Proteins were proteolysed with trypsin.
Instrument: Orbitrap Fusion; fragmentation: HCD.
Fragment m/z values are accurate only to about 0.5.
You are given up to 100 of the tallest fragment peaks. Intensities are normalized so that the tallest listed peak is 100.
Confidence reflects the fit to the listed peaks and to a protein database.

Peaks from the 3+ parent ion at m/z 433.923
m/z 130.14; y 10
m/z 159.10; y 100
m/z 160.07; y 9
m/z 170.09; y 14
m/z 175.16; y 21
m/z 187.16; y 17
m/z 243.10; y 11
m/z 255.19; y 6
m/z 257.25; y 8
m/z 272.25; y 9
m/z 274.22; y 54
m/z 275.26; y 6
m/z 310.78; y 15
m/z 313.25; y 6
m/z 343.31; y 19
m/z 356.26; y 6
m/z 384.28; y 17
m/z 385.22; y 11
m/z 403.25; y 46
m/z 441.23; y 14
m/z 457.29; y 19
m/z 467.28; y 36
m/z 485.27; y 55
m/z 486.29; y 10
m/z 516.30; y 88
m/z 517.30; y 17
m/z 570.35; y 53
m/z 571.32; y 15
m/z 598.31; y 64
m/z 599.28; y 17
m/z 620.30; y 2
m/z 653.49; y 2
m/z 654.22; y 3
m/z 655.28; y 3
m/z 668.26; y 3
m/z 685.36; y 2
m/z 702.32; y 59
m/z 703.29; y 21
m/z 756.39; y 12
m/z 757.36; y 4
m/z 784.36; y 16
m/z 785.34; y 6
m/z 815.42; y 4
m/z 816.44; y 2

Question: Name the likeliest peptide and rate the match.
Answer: RGVATLWLEVR, 99%

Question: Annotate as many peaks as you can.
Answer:
ion	m/z
y1	175.16
y2	274.22
y3	403.25
y4	516.30
y5	702.32
y6	815.42
b3	313.25
b4	384.28
b5	485.27
b5^2	243.10
b6	598.31
b7	784.36
y5-NH3	685.36
b5-H2O	467.28
a4	356.26
immonium W	159.10
b5 iso1	486.29
y4 iso1	517.30
b6 iso1	599.28
y5 iso1	703.29
b7 iso1	785.34
y6 iso1	816.44

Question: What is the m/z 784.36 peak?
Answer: m/z 784.36, ion b7, the first 7 residues (RGVATLW), charge 1+.